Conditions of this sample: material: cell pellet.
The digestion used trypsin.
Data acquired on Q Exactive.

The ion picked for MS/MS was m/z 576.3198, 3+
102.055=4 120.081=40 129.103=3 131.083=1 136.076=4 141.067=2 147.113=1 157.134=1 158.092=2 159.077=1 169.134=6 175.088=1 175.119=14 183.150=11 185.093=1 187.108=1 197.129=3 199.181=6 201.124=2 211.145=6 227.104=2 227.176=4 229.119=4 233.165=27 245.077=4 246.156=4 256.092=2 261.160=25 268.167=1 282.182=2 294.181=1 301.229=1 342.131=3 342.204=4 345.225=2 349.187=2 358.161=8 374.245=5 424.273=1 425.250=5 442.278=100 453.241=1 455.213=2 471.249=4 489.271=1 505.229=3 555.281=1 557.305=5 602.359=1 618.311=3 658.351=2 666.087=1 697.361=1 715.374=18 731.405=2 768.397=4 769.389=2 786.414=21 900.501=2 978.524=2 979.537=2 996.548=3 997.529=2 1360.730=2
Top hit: LFILDEPLAGTDPVAR
Estimated confidence: 0.99
Alternatives: none
Modifications: none
Molecular formula: C79H127N19O24
Theoretical neutral mass: 1725.9301 Da
Share of listed intensity explained: 91%
Order taken from the database: L1-F2, L4-D5, P7-L8
What each peak is:
175.12,y1
246.16,y2
345.23,y3
442.28,y4
557.31,y5
658.35,y6
715.37,y7
786.41,y8
996.55,y10
261.16,b2
374.25,b3
602.36,b5
731.41,b6
158.09,y1-NH3
425.25,y4-NH3
697.36,y7-H2O
349.19,y7-H2O++
768.40,y8-H2O
769.39,y8-NH3
233.17,a2
131.08,int. GT-CO
141.07,int. GT-H2O
159.08,int. GT
169.13,int. PV-CO
183.15,int. PL-CO
197.13,int. PV
199.18,int. IL-CO
201.12,int. LD-CO
211.15,int. PL
227.10,int. EP
227.18,int. IL
229.12,int. LD
245.08,int. DE
268.17,int. PVA
282.18,int. PLA
342.13,int. DEP
342.20,int. ILD
358.16,int. LDE
455.21,int. LDEP
471.25,int. ILDE
489.27,int. FILD
555.28,int. PLAGTD
102.06,imm(E)
120.08,imm(F)